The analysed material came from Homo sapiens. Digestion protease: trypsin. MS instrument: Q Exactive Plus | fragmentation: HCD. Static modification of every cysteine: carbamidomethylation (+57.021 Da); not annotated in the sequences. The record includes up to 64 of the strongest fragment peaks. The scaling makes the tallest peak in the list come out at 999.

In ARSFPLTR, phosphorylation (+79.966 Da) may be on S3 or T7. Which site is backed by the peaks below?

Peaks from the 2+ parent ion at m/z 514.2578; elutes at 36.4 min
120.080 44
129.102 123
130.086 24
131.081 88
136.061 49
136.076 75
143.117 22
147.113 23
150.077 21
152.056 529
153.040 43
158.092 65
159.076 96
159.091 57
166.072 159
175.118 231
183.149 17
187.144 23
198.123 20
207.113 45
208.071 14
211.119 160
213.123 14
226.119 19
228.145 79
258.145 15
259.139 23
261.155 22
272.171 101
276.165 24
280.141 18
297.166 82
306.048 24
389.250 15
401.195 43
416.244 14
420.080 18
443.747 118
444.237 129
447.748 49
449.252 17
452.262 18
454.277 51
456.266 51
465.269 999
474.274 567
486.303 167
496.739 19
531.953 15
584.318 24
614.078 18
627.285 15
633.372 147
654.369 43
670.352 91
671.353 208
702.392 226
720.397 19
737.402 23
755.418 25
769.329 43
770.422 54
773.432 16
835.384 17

ion(s): y2+ at 276.165, y4+ at 486.303 and y5+ at 633.372 | fits: S3 | does not fit: T7. Position of the modification: S3. Written out: ARS[Phospho]FPLTR.

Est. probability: 99%
Matched peaks:
175.118	y1+
276.165	y2+
389.250	y3+
486.303	y4+
633.372	y5+
228.145	b2+
158.092	y1-NH3+
259.139	y2-NH3+
702.392	y6-H3PO4+
211.119	b2-NH3+
297.166	b3-H3PO4+
444.237	b4-H3PO4+
654.369	b6-H3PO4+
755.418	b7-H3PO4+
835.384	b7-H2O+
465.269	precursor-H3PO4++
120.080	imm F